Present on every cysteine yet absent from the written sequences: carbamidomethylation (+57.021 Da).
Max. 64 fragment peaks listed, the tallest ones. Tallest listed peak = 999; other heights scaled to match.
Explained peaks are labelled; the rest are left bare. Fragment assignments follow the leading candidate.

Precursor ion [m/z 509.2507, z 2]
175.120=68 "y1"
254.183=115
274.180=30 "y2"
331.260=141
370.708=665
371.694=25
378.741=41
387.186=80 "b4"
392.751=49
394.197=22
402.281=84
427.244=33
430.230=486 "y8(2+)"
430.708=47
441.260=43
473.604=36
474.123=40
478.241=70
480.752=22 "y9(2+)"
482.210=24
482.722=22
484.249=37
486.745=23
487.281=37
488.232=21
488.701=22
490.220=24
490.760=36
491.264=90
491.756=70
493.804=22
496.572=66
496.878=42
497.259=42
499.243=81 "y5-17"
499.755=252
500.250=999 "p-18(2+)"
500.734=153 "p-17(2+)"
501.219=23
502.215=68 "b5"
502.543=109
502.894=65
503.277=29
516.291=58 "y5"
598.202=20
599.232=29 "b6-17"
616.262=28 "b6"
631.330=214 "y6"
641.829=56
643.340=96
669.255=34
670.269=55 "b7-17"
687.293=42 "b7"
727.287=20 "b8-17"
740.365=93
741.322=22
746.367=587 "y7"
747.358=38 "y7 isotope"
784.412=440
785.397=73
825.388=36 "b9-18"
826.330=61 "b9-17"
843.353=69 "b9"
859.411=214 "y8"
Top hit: GTLDDNAGVR
Certainty: 99%
Chemical formula: C40H68N14O17
Stretches of unproven order: none

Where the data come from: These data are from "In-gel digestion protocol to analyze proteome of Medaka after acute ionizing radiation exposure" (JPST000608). The protein sample was treated with trypsin for digestion.